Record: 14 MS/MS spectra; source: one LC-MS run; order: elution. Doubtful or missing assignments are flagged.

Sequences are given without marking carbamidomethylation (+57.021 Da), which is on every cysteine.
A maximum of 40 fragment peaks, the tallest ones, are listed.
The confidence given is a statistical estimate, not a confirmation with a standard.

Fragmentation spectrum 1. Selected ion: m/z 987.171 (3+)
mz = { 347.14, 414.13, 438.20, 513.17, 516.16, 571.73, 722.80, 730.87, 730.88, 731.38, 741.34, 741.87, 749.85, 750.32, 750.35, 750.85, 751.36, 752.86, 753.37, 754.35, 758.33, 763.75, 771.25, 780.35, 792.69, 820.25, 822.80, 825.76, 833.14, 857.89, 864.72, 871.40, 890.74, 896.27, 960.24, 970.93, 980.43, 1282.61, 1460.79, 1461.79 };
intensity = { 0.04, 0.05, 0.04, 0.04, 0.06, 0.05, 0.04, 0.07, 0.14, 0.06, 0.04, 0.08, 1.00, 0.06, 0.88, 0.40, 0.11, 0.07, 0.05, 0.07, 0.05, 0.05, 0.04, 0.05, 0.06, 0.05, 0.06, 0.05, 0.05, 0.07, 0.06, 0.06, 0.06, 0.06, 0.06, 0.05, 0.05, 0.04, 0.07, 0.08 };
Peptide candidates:
#1 FFVLYSNLPSAMKAM[Oxidation]EKFNGRFFAK [possible]
#2 FFVLYSNLPSAM[Oxidation]KAMEKFNGRFFAK [unlikely]
Positional isomers that this scan does not fully resolve.
Peak labels, assuming the first:
347.14: y3-H2O
730.88: y12++
741.87: b13-NH3++
749.85: b13++
871.40: b7
1461.79: y12

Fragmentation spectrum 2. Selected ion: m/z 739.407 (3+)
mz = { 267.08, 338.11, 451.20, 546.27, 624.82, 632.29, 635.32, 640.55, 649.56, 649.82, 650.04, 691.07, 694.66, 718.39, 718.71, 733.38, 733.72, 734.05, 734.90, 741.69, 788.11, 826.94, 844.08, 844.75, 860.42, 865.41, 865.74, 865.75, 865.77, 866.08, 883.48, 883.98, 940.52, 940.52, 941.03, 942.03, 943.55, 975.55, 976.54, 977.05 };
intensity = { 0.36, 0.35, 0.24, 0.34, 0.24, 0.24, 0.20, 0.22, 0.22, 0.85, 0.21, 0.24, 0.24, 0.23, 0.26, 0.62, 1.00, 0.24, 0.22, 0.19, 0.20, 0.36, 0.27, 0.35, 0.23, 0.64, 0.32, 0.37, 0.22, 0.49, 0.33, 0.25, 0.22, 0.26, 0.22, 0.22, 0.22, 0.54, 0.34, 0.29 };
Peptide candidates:
#1 EHALLAYTLGVKQM[Oxidation]IVATNK [probable]
Elemental formula: C99H166N26O29S
Theoretical neutral mass: 2215.2035 Da
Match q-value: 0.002
Peak labels:
267.08: b2
338.11: b3
451.20: b4
635.32: b6
733.72: precursor-H2O+++
826.94: y15++
883.48: y16++
940.52: y17++
975.55: y18++

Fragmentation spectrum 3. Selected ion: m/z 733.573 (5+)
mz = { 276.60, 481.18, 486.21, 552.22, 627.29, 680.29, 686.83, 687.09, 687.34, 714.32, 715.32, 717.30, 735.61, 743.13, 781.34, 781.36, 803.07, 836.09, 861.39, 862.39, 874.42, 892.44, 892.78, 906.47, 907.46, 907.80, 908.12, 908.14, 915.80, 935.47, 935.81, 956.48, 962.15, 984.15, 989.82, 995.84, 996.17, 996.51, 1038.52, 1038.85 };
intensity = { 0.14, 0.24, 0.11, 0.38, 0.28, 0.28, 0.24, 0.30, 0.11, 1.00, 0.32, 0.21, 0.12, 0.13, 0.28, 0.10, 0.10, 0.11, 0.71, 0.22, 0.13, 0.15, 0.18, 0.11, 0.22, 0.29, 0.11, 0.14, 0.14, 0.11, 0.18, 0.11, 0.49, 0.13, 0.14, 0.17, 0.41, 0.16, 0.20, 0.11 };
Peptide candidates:
#1 THQNAQTYTNVYIKNLKKGITEEQFSEFFGK [probable]
Elemental formula: C166H251N43O51
Theoretical neutral mass: 3662.8369 Da
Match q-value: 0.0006
Peak labels:
276.60: b5++
481.18: b4
552.22: b5
627.29: y5
680.29: b6
714.32: y6
715.32: y6 isotope
781.34: b7
803.07: y20+++
836.09: y21+++
861.39: y7
862.39: y7 isotope
892.78: b23+++
907.80: y23+++
935.47: b24+++ or y16-H2O++
962.15: y24+++
995.84: y25+++
1038.52: y26+++

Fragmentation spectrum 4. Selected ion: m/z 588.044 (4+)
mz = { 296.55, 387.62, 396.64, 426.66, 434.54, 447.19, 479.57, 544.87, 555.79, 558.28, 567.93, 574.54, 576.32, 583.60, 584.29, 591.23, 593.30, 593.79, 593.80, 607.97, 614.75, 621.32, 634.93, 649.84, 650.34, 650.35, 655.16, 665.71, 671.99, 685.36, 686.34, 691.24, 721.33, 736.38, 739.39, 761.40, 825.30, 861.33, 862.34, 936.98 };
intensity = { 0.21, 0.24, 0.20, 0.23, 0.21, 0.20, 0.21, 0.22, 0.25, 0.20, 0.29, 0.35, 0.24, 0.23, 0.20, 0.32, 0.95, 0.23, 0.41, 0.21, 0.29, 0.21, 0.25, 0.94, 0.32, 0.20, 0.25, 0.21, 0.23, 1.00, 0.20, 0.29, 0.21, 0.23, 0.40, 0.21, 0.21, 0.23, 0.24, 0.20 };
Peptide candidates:
#1 AVCM[Oxidation]ISNSTAIAEVFARIDHK [probable]
Elemental formula: C100H165N29O32S2
Theoretical neutral mass: 2348.1617 Da
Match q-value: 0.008
Peak labels:
558.28: y15+++ or y9++
583.60: precursor-H2O++++
591.23: b5
593.30: y10++
649.84: y11++
685.36: y12++
736.38: y13++
739.39: y6
861.33: b8-H2O
862.34: b8-NH3
936.98: y17++

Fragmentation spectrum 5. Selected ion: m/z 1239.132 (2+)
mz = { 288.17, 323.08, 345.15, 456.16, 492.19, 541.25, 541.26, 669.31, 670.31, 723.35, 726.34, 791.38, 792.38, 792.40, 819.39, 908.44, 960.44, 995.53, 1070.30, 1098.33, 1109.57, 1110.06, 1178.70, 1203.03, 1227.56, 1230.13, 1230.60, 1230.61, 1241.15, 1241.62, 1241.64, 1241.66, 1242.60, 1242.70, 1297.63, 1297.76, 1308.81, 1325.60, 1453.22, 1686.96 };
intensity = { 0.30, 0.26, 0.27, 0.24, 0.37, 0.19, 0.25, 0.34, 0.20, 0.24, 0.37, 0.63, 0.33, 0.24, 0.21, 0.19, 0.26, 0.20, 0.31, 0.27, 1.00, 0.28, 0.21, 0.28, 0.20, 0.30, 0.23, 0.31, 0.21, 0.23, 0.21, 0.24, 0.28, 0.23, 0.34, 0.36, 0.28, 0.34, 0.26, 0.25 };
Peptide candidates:
#1 AGMPALQGSILLVSM[Oxidation]SNPQYDIR [probable]
Elemental formula: C107H177N29O34S2
Theoretical neutral mass: 2476.2454 Da
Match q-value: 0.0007
Peak labels:
288.17: y2
541.26: b6
669.31: b7
726.34: b8
791.38: y6
792.38: y6 isotope
908.44: b10-H2O
1109.57: y20++
1230.13: precursor-H2O++
1325.60: y11
1686.96: b17

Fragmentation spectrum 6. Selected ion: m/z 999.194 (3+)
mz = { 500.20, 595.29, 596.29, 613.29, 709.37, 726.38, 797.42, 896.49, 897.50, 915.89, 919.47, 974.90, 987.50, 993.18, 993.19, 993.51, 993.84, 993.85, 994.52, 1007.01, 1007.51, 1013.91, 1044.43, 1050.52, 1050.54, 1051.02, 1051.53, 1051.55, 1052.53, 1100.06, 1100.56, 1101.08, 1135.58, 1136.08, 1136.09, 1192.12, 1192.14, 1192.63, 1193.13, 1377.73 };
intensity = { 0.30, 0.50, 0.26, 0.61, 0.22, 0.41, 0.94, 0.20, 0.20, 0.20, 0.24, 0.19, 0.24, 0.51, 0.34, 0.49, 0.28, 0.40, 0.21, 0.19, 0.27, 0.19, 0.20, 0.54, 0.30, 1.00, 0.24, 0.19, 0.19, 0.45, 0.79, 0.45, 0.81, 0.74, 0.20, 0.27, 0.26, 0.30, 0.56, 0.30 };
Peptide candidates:
#1 EIGAELLAVSVDSQFSHLAWINTPRNK [probable]
Elemental formula: C134H211N37O41
Theoretical neutral mass: 2994.5563 Da
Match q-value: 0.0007
Peak labels:
500.20: b5
595.29: b6-H2O
596.29: b6-H2O isotope
613.29: b6
709.37: b7-NH3
726.38: b7
797.42: b8
896.49: b9
993.18: precursor-H2O+++
1007.51: y17++
1051.02: y18++
1100.56: y19++
1135.58: y20++
1192.12: y21++

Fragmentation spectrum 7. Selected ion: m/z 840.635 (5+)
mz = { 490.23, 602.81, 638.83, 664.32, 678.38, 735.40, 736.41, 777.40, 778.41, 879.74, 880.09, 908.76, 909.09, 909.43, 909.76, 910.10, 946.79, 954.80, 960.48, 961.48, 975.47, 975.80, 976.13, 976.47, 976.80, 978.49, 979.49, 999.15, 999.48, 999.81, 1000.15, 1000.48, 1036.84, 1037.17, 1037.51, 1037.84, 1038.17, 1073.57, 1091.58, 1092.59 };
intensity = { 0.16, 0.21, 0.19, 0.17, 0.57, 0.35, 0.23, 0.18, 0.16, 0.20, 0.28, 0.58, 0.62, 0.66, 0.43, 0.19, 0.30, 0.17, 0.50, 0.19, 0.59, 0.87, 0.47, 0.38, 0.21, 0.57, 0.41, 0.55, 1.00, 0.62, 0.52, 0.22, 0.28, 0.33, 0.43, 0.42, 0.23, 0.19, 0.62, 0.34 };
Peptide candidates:
#1 KYSVWIGGSILASLSTFQSM[Oxidation]WIKKEEYDEAGPGIVHR [probable]
Elemental formula: C192H292N48O56S
Theoretical neutral mass: 4198.1198 Da
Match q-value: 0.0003
Peak labels:
490.23: b9++
602.81: b11++
638.83: b12++
664.32: b5
678.38: y6
735.40: y7
777.40: b6
880.09: y22+++
909.09: y23+++
946.79: y24+++
975.80: y25+++
978.49: b9
979.49: b9 isotope
999.48: y26+++
1037.17: y27+++
1073.57: b10-H2O
1091.58: b10
1092.59: b10 isotope

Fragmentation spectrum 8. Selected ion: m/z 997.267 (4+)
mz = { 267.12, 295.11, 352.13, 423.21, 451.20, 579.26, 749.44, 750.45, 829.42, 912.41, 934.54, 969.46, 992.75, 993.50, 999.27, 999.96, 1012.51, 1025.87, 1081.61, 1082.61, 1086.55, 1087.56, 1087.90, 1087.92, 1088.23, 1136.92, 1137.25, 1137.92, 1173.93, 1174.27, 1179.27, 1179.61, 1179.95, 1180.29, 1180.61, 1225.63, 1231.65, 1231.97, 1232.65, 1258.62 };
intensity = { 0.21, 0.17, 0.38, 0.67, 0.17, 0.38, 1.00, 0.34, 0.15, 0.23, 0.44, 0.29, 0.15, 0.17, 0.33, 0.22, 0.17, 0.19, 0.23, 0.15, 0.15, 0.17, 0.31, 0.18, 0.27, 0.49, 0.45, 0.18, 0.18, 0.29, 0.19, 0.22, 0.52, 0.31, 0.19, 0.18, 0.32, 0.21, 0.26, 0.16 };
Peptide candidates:
#1 FFGVQFGEPIWFKAGAQIFSAEGLNYFGQPALIHAK [probable]
Elemental formula: C194H273N45O47
Theoretical neutral mass: 3985.0356 Da
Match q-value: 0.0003
Peak labels:
267.12: a2
295.11: b2
352.13: b3
423.21: a4
451.20: b4
579.26: b5
749.44: y7
750.45: y7 isotope
829.42: y15++
912.41: b8
934.54: y9
992.75: precursor-H2O++++
993.50: y27+++
1012.51: b18++
1025.87: y28+++
1081.61: y10
1082.61: y10 isotope
1086.55: b19++
1087.90: y30+++
1136.92: y31+++
1179.61: y32+++
1231.65: y34+++
1258.62: b23++

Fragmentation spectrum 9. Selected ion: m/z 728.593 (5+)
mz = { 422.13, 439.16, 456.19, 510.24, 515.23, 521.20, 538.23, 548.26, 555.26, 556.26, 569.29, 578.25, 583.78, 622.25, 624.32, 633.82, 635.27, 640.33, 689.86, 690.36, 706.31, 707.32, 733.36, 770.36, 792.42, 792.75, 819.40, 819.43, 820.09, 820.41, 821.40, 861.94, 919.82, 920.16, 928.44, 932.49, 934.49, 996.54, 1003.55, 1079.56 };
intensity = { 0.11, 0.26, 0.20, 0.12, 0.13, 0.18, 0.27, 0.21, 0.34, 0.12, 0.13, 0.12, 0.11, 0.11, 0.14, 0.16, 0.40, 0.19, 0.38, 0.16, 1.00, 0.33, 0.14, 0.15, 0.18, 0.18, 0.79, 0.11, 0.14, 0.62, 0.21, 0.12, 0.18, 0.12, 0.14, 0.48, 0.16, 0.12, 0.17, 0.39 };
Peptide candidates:
#1 GGLNNVTGGLWLTDVAHHHLALAVLFILAGHMYK [probable]
Elemental formula: C169H260N46O42S
Theoretical neutral mass: 3637.9344 Da
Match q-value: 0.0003
Peak labels:
439.16: b5-NH3
456.19: b5
538.23: b6-NH3
555.26: b6
556.26: b6 isotope
578.25: y4
635.27: y5
706.31: y6
707.32: y6 isotope
770.36: b9
819.40: y7
820.09: y22+++
919.82: y24+++
932.49: y8
1079.56: y9

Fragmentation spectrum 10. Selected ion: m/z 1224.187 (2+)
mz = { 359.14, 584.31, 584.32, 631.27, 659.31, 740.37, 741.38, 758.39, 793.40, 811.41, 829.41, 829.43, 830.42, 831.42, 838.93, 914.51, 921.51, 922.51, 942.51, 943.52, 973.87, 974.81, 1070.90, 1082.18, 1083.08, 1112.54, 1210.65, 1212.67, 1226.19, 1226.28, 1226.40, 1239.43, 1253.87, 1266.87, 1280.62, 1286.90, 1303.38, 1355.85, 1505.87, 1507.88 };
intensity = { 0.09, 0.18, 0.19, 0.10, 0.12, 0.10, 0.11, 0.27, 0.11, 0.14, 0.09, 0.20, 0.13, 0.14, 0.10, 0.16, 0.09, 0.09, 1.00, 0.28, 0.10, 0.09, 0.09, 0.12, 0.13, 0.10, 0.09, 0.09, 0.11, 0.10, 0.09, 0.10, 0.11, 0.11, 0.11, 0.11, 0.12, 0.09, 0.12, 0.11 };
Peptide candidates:
#1 ALVTQASSAIPVVPLYICLLYR [probable]
Elemental formula: C114H187N27O30S
Theoretical neutral mass: 2446.3658 Da
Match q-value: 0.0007
Peak labels:
584.32: b6
740.37: b8-H2O
741.38: b8-NH3
758.39: b8
811.41: b9-H2O
829.43: b9
830.42: b9 isotope
914.51: a10
942.51: b10
943.52: b10 isotope
1083.08: y19++
1210.65: y9
1505.87: y12

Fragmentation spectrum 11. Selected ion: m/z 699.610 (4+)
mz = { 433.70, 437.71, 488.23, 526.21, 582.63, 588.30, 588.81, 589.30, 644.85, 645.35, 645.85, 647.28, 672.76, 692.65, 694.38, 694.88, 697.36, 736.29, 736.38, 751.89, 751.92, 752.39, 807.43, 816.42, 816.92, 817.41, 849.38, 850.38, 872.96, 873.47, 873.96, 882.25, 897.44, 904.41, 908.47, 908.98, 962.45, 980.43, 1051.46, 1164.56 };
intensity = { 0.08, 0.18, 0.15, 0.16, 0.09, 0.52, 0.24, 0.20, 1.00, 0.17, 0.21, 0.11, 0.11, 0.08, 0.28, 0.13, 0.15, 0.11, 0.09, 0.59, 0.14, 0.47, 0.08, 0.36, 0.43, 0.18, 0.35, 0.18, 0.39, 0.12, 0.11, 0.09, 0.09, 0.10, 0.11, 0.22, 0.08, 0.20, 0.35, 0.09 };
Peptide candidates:
#1 DTEKDFLMAIEDVLSITGRGTVATGR [confident]
Elemental formula: C119H199N33O42S
Theoretical neutral mass: 2794.4171 Da
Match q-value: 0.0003
Peak labels:
437.71: y9++
488.23: y10++
526.21: b9++
582.63: y17+++ or b10++
588.30: y12++
644.85: y13++
647.28: b11++
694.38: y14++
736.29: b6
751.89: y15++
807.43: y16-H2O++
816.92: y16++
817.41: y8
849.38: b7
850.38: b7 isotope
872.96: y17++
908.98: y18++
962.45: b8-H2O
980.43: b8
1051.46: b9
1164.56: b10

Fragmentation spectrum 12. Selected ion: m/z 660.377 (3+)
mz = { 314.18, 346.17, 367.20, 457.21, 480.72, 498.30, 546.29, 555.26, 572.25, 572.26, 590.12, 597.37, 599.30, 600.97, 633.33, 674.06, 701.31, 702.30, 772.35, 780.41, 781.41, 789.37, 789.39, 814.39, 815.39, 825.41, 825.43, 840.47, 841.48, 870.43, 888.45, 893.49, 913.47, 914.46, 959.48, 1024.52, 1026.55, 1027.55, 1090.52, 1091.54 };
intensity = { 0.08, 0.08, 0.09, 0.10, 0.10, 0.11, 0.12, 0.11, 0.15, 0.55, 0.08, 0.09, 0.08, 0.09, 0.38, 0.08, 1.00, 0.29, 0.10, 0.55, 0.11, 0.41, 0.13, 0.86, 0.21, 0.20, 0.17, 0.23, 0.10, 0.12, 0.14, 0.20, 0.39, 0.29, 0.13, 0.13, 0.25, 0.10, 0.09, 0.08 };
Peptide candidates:
#1 AISLIVNELLVIEFYSR [confident]
Elemental formula: C93H151N21O26
Theoretical neutral mass: 1978.1139 Da
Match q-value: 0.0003
Peak labels:
367.20: b4-H2O
457.21: y7++
498.30: b5
555.26: y4-NH3
572.26: y4
597.37: b6
701.31: y5
702.30: y5 isotope
814.39: y6
815.39: y6 isotope
840.47: b8
841.48: b8 isotope
913.47: y7
914.46: y7 isotope
1026.55: y8
1027.55: y8 isotope

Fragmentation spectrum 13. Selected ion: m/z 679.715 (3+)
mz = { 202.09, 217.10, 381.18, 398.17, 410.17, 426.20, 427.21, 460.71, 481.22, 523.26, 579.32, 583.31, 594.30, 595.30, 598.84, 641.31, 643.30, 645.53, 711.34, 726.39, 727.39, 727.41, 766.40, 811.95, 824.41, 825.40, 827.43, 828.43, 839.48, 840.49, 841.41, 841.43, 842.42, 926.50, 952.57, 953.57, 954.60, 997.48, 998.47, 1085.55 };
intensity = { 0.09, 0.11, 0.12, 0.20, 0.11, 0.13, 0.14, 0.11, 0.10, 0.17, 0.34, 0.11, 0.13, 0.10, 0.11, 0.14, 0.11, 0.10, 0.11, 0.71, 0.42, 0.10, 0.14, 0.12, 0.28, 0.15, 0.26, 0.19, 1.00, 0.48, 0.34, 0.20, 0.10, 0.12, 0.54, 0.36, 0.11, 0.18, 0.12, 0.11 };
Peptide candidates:
#1 SITNPTLNPFIIFGYLVK [probable]
Elemental formula: C99H153N21O25
Theoretical neutral mass: 2036.1346 Da
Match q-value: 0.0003
Peak labels:
398.17: b4-H2O
460.71: b9-H2O++
579.32: y5
598.84: y10++
726.39: y6
811.95: y14++
824.41: b8-NH3
825.40: b8-NH3 isotope
839.48: y7
840.49: y7 isotope
952.57: y8
953.57: y8 isotope
1085.55: b10

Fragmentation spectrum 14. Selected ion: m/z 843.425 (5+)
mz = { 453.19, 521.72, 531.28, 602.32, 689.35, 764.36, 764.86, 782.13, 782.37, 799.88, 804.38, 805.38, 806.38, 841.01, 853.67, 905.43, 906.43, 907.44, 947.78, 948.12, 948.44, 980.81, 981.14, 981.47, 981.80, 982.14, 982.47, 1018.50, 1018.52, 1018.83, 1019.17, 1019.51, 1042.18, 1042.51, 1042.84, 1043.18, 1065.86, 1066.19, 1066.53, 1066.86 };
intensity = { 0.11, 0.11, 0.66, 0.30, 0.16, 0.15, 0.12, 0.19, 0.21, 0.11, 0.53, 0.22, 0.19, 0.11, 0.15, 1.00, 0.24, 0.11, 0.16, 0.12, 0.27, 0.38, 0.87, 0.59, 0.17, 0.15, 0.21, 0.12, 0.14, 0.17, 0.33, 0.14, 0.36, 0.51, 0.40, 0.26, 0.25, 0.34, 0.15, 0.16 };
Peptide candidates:
#1 LFDRWDAHYGFGNIAVIATNIEHEAVLAAITDSAWVAR [probable]
Elemental formula: C193H286N52O55
Theoretical neutral mass: 4212.1181 Da
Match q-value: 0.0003
Peak labels:
453.19: y8++ or b7++
531.28: y4
602.32: y5
689.35: y6
804.38: y7
905.43: y8
906.43: y8 isotope
948.12: b25+++
981.14: b26+++
1018.52: y9
1018.83: b27+++
1042.51: b28+++

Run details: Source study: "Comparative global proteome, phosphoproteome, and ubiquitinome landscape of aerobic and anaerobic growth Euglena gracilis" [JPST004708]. The biological material was derived from Euglena gracilis. Sample conditions: strain: NIES-48; material: cells; treatment: aerobic; medium: nitrogen-free modified Cramer-Myers medium pH 3.5; extract: K-epsilon-GG ubiquitin remnant peptide enrichment; method: timsTOF HT, 60 min gradient, DDA. Peptides were produced with trypsin as the protease. Low-resolution MS/MS; allow 0.5 m/z on fragment masses.